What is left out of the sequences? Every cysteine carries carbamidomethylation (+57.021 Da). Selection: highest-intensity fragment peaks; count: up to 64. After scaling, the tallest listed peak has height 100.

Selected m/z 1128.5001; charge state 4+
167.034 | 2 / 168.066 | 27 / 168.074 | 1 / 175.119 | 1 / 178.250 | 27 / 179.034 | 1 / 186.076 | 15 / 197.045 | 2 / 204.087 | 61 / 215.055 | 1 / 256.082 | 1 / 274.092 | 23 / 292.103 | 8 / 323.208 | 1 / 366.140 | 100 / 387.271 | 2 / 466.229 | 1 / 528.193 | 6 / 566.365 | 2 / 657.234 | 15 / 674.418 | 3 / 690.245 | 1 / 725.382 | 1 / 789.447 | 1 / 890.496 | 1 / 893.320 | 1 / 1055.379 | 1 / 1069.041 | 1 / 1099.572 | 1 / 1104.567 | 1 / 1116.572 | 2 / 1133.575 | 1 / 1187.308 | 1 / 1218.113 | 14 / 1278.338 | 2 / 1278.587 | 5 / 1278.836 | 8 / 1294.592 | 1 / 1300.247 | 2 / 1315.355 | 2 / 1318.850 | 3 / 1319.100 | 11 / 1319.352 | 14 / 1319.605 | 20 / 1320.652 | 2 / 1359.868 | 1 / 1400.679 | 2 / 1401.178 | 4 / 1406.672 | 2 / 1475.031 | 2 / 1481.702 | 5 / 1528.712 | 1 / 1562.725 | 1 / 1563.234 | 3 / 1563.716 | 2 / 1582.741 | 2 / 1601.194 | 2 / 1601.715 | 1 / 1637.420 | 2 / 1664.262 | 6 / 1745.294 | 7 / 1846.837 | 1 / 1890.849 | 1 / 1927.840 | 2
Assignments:
- 175.12: y1
- 387.27: y3
- 674.42: y6
- 789.45: y7
- 890.50: y8
- 1133.58: y10
- 725.38: b7
- 1099.57: b10
- 168.07: oxonium HexNAc-2H2O
- 186.08: oxonium HexNAc-H2O
- 204.09: oxonium HexNAc
- 274.09: oxonium NeuAc-H2O
- 292.10: oxonium NeuAc
- 366.14: oxonium HexHexNAc
- 528.19: oxonium Hex2HexNAc
- 657.23: oxonium HexHexNAcNeuAc
- 1218.11: Y1 2+
- 1400.68: Y3 2+
- 1481.70: Y4 2+
- 1562.73: Y5 2+
- 1401.18: Y3 2+ isotope
- 1563.23: Y5 2+ isotope
Candidate peptides:
- LDAPTNLQFVN(HexNAc5Hex6NeuAc1)ETDSTVLVR (strong, 90%)
Mods: an N-glycan of composition HexNAc5Hex6NeuAc1 on N11
Molecular formula: C184H300N32O97
Calculated monoisotopic mass: 4509.9526 Da
Explained intensity: 66%
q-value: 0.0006
Taxon: Homo sapiens

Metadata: Sample: Homo sapiens. Digestion protease: trypsin. Instrument: Orbitrap Fusion Lumos, HCD.